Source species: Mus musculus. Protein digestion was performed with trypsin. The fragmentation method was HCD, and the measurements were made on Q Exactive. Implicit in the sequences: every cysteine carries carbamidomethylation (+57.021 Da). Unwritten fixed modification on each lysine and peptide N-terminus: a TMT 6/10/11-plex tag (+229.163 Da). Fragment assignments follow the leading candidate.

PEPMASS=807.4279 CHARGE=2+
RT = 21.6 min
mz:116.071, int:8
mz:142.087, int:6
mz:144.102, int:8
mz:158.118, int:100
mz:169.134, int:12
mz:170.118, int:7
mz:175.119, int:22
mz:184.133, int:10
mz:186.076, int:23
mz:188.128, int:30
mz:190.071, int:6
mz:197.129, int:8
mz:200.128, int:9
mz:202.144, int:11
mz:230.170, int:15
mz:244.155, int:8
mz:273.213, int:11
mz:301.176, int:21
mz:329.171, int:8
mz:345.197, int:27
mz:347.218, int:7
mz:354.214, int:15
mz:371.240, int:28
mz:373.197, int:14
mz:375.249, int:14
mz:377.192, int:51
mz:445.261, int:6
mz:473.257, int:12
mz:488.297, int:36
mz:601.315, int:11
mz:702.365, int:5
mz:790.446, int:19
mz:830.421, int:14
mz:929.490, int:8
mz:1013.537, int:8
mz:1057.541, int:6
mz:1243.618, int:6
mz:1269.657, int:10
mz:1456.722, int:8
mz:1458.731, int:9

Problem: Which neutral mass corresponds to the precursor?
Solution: 1612.841 Da = 2 × (m/z − 1.00728).

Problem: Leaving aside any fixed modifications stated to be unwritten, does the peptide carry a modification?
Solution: Yes. Modification list: deamidation on N1.

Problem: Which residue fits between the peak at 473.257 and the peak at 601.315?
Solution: The distance between the peaks is 128.058, which fits the residue mass of glutamine (Q), 128.059.

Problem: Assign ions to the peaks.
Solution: y1 = 175.12 | intact tag = 230.17 | b1 = 345.20 | y3-NH3 = 354.21 | y3 = 371.24 | a2 = 445.26 | b2 = 473.26 | b3 = 601.32 | b4 = 702.37 | b5 = 830.42 | b6 = 929.49 | y9 = 1013.54 | b7 = 1057.54 | b9 = 1243.62 | y11 = 1269.66

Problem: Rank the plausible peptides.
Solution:
1) N(+0.98)QQTQVQGEPVR	confident, 99%

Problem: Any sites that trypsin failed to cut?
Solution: Zero.

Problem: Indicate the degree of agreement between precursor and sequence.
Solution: Since the calculated m/z is 807.4259, the error works out to +2.5 ppm.

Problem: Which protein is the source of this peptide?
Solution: Isoform 3 of Titin (Ttn, A2ASS6-3), residues 4228 to 4239.

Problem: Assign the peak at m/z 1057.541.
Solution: The peak at m/z 1057.541 is assigned to b7, which represents the first 7 residues (NQQTQVQ), charge 1+.